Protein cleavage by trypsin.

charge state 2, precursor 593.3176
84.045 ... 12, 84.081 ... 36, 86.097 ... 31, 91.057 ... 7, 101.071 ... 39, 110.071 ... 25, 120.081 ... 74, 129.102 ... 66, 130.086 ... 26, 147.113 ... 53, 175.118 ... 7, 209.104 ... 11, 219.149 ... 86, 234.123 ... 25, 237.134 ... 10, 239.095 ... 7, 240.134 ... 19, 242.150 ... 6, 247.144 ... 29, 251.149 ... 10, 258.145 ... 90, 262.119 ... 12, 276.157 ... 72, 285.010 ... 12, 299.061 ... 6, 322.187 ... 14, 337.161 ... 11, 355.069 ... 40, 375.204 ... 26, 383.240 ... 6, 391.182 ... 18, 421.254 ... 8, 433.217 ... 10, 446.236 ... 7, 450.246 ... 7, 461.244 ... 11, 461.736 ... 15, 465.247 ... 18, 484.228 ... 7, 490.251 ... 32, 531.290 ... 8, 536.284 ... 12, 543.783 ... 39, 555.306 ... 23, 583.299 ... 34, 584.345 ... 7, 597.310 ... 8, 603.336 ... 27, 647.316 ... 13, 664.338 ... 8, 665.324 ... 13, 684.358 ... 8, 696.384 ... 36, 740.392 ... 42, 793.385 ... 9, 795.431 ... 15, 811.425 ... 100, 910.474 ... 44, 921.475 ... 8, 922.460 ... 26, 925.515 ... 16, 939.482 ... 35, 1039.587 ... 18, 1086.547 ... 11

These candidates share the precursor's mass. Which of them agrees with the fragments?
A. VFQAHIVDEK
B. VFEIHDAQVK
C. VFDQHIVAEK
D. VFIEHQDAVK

Final answer: A, VFQAHIVDEK.

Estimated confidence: confident
Fragment annotation:
ion	m/z
E-H2O immonium	84.045
K-NH3 immonium	84.081
L/I immonium	86.097
Q immonium	101.071
H immonium	110.071
F immonium	120.081
y1-H2O	129.102
y1-NH3	130.086
y1	147.113
internal-AH	209.104
a2	219.149
b2	247.144
internal-HI	251.149
y2-H2O	258.145
y2	276.157
internal-AHI	322.187
internal-QAH	337.161
b3	375.204
y3	391.182
internal-AHIV	421.254
b4	446.236
internal-QAHI	450.246
y8-H2O++	461.244
y8-NH3++	461.736
internal-HIVD	465.247
internal-FQAH	484.228
y4	490.251
y9++	543.783
a5	555.306
b5	583.299
y5	603.336
b6	696.384
y6	740.392
y7	811.425
b8	910.474
y8-H2O	921.475
y8-NH3	922.460
y8	939.482
y9	1086.547